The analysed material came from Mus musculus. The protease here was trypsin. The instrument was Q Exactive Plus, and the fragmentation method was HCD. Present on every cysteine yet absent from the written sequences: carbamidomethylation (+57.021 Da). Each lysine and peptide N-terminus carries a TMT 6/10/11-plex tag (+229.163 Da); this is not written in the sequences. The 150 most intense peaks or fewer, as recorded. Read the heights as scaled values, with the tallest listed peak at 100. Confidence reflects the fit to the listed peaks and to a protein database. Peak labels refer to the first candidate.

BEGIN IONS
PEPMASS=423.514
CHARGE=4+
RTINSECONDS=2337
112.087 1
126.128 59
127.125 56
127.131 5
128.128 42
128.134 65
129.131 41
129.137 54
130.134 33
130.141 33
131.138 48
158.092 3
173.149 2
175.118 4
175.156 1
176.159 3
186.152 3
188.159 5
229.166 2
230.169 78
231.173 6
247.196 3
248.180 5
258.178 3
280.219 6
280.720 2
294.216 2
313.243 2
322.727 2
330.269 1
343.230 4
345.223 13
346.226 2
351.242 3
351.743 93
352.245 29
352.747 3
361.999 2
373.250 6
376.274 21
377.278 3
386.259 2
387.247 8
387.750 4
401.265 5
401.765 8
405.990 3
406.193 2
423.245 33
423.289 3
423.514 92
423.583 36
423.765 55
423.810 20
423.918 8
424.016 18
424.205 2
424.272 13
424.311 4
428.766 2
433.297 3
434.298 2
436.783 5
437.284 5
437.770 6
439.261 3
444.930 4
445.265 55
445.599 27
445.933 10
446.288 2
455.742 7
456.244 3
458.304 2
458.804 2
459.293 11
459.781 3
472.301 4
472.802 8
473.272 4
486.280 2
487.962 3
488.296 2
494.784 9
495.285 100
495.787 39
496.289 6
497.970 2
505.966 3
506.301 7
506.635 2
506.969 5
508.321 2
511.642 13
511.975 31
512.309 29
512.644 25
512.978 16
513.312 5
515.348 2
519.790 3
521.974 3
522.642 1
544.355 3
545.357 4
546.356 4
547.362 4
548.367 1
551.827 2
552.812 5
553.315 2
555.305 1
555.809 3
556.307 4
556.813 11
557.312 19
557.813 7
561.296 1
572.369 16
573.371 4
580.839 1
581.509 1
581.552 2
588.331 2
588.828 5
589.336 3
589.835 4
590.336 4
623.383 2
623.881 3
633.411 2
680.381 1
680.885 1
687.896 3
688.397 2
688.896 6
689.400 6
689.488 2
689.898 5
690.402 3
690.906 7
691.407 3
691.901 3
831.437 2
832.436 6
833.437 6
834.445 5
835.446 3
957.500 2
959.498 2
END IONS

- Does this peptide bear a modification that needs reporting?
  No, there is none to report.

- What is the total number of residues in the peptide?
  A total of 9 residues.

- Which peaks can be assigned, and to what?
  376.274 y(1) +K, 351.743 y(4)^2+ +IGR, 459.781 y(6)^2+ +TD, 552.812 y(8)^2+ +GE, 294.216 b(1)^2+ +K, 322.727 b(2)^2+ +G, 387.247 b(3)^2+ +E, 437.770 b(4)^2+ +T, 495.285 b(5)^2+ +D, 551.827 b(6)^2+ +I, 439.261 b(8)^3+ +GR, 515.348 y(2)-17, 258.178 y(2)-17^2+, 572.369 y(3)-17, 343.230 y(4)-17^2+, 428.766 b(4)-18^2+, 486.280 b(5)-18^2+, 423.514 prec^4+, 112.087 imm(R-17), 230.169 tag ion, 126.128 tag reporter, 127.125 tag reporter, 127.131 tag reporter, 128.128 tag reporter, 128.134 tag reporter, 129.131 tag reporter, 129.137 tag reporter, 130.134 tag reporter, 130.141 tag reporter, 131.138 tag reporter, 231.173 tag ion isotope, 352.245 y(4)^2+ isotope, 352.747 y(4)^2+ 2nd isotope, 377.278 y(1) isotope, 387.750 b(3)^2+ isotope, 423.765 prec^4+ isotope, 424.016 prec^4+ 2nd isotope, 495.787 b(5)^2+ isotope, 496.289 b(5)^2+ 2nd isotope, 553.315 y(8)^2+ isotope, 573.371 y(3)-17 isotope

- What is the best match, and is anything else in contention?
  KGETDIGRK, 99%